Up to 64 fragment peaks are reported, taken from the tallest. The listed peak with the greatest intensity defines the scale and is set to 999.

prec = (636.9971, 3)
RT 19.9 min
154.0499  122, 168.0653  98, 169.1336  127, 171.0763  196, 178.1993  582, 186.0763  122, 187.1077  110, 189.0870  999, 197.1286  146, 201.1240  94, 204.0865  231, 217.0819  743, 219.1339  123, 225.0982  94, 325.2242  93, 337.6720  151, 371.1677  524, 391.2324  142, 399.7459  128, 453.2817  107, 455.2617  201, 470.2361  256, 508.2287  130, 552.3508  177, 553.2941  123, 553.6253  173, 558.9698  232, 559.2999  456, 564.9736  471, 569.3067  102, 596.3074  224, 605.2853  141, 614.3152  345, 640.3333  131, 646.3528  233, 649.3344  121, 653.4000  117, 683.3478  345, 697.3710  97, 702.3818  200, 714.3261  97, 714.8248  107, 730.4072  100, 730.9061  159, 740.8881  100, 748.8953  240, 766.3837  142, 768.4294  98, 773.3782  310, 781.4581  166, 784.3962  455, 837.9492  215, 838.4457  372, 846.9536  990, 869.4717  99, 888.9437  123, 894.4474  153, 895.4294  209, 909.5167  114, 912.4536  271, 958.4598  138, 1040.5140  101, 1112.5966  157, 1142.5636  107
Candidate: SEPVKQVTQQTNVVHSGA (99%)
Chemical formula: C80H133N25O29; Calculated monoisotopic mass: 1907.9701 Da; Precursor error: -0.3 ppm; Explained intensity: 54%; Cleavages seen: 11 of 17; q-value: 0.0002; Protein match: Uncharacterized protein (LOC112278993, A0A2K1L4N4); Residues: 232-249; Organism: Physcomitrium patens; Neutral mass: 1907.969 Da; Order not fixed by the main ion series: S1-E2, P3-V4, K5-V7, S16-A18
Fragment ions: 371.1677 -> y4, 470.2361 -> y5 +V, 569.3067 -> y6 +V, 683.3478 -> y7 +N, 784.3962 -> y8 +T, 912.4536 -> y9 +Q, 1040.5140 -> y10 +Q, 748.8953 -> y14^2, 846.9536 -> y16^2 +PV, 564.9736 -> y16^3, 217.0819 -> b2 +SE, 768.4294 -> b7, 869.4717 -> b8 +T, 838.4457 -> b15^2, 766.3837 -> y8-18, 894.4474 -> y9-18, 895.4294 -> y9-17, 837.9492 -> y16-18^2, 189.0870 -> a2, 169.1336 -> PV-28 internal, 197.1286 -> PV internal, 201.1240 -> VT internal, 225.0982 -> HS internal, 325.2242 -> PVK internal, 453.2817 -> PVKQ internal, 552.3508 -> PVKQV internal, 653.4000 -> PVKQVT internal

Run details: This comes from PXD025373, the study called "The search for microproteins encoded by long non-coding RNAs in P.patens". The biological source of the sample is Physcomitrium patens. Experimental condition: material: gametophore; extract: endogenous peptides. Proteolytic digestion was not part of the sample preparation. Instrument used: Q Exactive HF. Fragmentation used: HCD.